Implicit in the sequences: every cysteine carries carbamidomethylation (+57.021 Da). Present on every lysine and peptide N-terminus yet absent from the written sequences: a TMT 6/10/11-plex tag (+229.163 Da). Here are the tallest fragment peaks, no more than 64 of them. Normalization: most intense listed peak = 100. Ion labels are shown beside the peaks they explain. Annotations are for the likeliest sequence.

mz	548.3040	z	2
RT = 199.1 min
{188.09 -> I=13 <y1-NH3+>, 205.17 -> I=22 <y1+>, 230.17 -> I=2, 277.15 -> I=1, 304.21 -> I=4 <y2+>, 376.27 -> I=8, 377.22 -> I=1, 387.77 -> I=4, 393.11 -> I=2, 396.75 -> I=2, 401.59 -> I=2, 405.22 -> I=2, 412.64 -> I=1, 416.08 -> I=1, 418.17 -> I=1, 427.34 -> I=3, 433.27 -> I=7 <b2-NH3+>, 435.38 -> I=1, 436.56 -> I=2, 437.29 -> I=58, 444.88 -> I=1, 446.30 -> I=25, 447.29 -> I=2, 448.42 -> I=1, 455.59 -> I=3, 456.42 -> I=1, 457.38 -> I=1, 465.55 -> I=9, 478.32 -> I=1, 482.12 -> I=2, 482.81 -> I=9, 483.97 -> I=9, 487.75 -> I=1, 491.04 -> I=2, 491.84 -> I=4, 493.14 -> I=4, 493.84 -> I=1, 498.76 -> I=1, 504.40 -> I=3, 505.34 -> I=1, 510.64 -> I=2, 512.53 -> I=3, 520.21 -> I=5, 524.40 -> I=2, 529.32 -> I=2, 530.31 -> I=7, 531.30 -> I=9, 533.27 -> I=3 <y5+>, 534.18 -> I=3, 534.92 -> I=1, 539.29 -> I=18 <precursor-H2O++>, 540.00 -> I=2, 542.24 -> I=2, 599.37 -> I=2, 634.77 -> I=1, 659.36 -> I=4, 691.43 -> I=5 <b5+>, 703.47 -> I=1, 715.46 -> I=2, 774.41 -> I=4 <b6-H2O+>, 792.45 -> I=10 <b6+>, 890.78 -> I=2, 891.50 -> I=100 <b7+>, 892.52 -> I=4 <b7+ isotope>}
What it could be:
1) YGLGATVW 98%
Mods: only the fixed ones
Formula: C50[13C]4H79N10[15N]O13
Theoretical neutral mass: 1094.5963 Da
Matched intensity: 46%
Cleavages seen: 4 of 7
Protein match: 2-aminomuconic semialdehyde dehydrogenase (Aldh8a1, D3ZXY4)
Position in protein: 417-424
Organism: Rattus norvegicus
Neutral mass: 1094.593 Da
Termini: one end was not made by the enzyme

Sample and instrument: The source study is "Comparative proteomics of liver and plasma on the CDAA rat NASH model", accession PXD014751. Organism(s): Rattus norvegicus. The sample: strain: Han Wistar (RjHan:WI); time: 12 weeks on diet; diet: CDAA and CSAA animals mixed in one TMT plex. enzyme=trypsin. Mass spectrometer: Orbitrap Fusion Lumos. Fragmentation method: CID. MS2 resolution: low (0.5 m/z tolerance).